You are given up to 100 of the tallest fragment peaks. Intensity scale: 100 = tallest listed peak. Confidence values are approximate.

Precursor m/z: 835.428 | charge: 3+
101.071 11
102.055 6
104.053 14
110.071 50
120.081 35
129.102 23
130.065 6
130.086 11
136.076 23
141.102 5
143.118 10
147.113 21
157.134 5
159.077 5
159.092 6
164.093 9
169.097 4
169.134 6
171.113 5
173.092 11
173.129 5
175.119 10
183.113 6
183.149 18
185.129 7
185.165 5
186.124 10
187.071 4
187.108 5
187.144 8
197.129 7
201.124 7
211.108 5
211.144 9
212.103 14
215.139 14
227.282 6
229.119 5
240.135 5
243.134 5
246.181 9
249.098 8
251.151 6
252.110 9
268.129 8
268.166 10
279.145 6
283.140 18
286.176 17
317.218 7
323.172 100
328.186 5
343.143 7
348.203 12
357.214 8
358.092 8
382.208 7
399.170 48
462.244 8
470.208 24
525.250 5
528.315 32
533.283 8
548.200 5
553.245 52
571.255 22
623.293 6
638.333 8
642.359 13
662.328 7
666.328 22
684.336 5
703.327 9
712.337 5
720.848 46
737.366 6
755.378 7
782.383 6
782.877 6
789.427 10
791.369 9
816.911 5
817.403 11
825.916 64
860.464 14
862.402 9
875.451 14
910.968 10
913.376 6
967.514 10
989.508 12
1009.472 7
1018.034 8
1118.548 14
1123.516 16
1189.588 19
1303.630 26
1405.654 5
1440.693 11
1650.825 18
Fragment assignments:
* 101.071 = Imm-Q
* 102.055 = Imm-E
* 104.053 = Imm-M
* 110.071 = Imm-H
* 120.081 = Imm-F
* 129.102 = y1-H2O
* 130.086 = y1-NH3
* 143.118 = int AV-CO
* 147.113 = y1
* 157.134 = int LA-CO
* 169.134 = int VP-CO
* 171.113 = int AV
* 173.092 = int AT
* 183.113 = a2
* 183.149 = int PI-CO
* 185.129 = int LA
* 187.144 = int TL-CO
* 197.129 = int VP
* 211.108 = b2
* 211.144 = int PI
* 212.103 = int NP
* 215.139 = int TL
* 240.135 = a3
* 246.181 = y2
* 251.151 = int IH
* 252.110 = int HN
* 268.129 = b3
* 268.166 = int AVP
* 283.140 = int PNA
* 286.176 = int ATL
* 317.218 = y3
* 348.203 = int PIH
* 357.214 = int ATLA
* 382.208 = int PNAV
* 399.170 = b4
* 462.244 = int PIHN
* 470.208 = b5
* 528.315 = y5
* 533.283 = int PIHNA
* 553.245 = b6-H2O
* 571.255 = b6
* 642.359 = y6
* 662.328 = int PIHNAE
* 666.328 = b7-H2O
* 684.336 = b7
* 712.337 = y13-NH3 2+
* 720.848 = y13 2+
* 737.366 = b8-H2O
* 755.378 = b8
* 789.427 = y7
* 816.911 = y15-H2O 2+
* 817.403 = y15-NH3 2+
* 825.916 = y15 2+
* 860.464 = y8
* 875.451 = y16 2+
* 910.968 = y17 2+
* 967.514 = y18 2+
* 989.508 = y9
* 1018.034 = y19 2+
* 1118.548 = y10
* 1189.588 = y11
* 1303.630 = y12
* 1440.693 = y13
* 1650.825 = y15
Likeliest peptide: (-17.03)-QVGMATLAVPIHNAEEAFNPNAVK [99%]
Mods: cyclisation to pyroglutamate on the N-terminus
Formula: C111H174N30O34S
Monoisotopic mass: 2503.2529 Da
Measured neutral mass: 2503.262 Da

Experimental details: The protein sample was treated with trypsin for digestion. Ion dissociation was performed by HCD.